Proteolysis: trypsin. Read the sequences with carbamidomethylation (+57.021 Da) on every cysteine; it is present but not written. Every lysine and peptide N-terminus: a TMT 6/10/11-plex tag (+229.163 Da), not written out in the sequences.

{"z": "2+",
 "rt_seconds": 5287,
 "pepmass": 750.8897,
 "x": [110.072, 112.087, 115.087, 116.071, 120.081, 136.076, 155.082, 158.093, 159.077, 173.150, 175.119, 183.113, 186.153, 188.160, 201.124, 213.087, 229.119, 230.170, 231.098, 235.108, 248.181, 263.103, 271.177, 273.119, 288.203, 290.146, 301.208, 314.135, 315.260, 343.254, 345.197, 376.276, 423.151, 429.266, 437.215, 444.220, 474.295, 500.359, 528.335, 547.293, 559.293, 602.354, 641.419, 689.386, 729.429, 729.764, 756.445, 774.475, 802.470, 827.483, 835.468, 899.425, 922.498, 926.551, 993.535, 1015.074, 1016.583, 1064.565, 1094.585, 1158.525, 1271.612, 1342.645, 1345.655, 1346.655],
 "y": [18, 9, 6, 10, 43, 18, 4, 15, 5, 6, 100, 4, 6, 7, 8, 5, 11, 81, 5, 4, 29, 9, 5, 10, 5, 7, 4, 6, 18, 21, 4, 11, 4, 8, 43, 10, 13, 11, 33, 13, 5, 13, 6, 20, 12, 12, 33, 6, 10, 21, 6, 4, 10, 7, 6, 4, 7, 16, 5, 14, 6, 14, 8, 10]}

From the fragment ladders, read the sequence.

Neutral precursor mass: 1499.765 Da, from m/z 750.8897 at charge 2+.

Stepping through the y ions from the C-terminus, beginning from water plus a proton (19.018):
y1 175.119: +156.101 = R
y2 290.146: +115.027 = D
y3 437.215: +147.069 = F
y? 899.425: +462.210 = unidentified residues
y? 1158.525: +259.100 = a gap consistent with C(+57.02) + V, or M + Q
Between the last y ion and the whole peptide (MH+): 342.25 = L/I with the terminal +229.16

b series, read from the N-terminus, beginning at a proton (1.007):
b1 343.254: +342.247 = L/I with the terminal +229.16
b2 474.295: +131.041 = M
b3 602.354: +128.059 = Q
b4 689.386: +87.032 = S
b5 802.470: +113.084 = L/I
b7 1064.565: +262.095 = a gap consistent with D + F, or M + M
What remains between the final b ion and the whole peptide (MH+, less water)? 418.20 = unidentified residues

Putting the steps together: LMQSL<gap 262.095>FDR. This is not a full sequence. Each L may be isoleucine.

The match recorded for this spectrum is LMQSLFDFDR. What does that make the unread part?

- FD: calculated 262.095, observed 262.095
Peptide mass: 1499.765 Da (calculated).

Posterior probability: 99%
Fragment annotation:
mz,ion
175.119,y1
290.146,y2
437.215,y3
899.425,y7
1158.525,y9
343.254,b1
474.295,b2
602.354,b3
689.386,b4
802.470,b5
1064.565,b7
158.093,y1-NH3
273.119,y2-NH3
315.260,a1
774.475,a5
112.087,imm. R-NH3
120.081,imm. F
230.170,tag ion